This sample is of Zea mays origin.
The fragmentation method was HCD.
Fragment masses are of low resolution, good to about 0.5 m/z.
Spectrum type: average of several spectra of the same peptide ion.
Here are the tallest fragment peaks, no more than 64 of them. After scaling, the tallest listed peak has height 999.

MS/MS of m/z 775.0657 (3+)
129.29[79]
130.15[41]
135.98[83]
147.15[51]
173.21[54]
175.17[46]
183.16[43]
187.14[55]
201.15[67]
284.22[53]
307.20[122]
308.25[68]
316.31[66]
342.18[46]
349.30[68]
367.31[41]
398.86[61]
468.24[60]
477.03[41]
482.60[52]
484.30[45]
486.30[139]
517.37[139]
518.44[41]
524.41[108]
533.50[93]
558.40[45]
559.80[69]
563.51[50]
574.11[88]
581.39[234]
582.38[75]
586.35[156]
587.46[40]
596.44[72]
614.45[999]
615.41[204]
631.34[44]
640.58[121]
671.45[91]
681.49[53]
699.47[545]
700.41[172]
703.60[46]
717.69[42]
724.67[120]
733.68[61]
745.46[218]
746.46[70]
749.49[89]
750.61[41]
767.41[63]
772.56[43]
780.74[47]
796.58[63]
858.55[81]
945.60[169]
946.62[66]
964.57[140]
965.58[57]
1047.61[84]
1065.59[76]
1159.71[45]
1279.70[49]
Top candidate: LGDHYIPPATVDVSLMPPIC(cam)K
P(correct): 99%
Formula: C105H167N25O30S2
Explained peaks: 147.15 = y1+, 307.20 = y2+, 517.37 = y4+, 614.45 = y5+, 745.46 = y6+, 858.55 = y7+, 945.60 = y8+, 1159.71 = y10+, 586.35 = b5+, 699.47 = b6+, 796.58 = b7+, 398.86 = b7++, 964.57 = b9+, 1065.59 = b10+, 533.50 = b10++, 1279.70 = b12+, 640.58 = b12++, 733.68 = b14++, 596.44 = y5-H2O+, 1047.61 = b10-H2O+, 524.41 = b10-H2O++, 574.11 = b11-H2O++, 724.67 = b14-H2O++, 671.45 = a6+ or y12-H2O++, 518.44 = y4+ isotope, 587.46 = b5+ isotope, 615.41 = y5+ isotope, 700.41 = b6+ isotope, 746.46 = y6+ isotope, 965.58 = b9+ isotope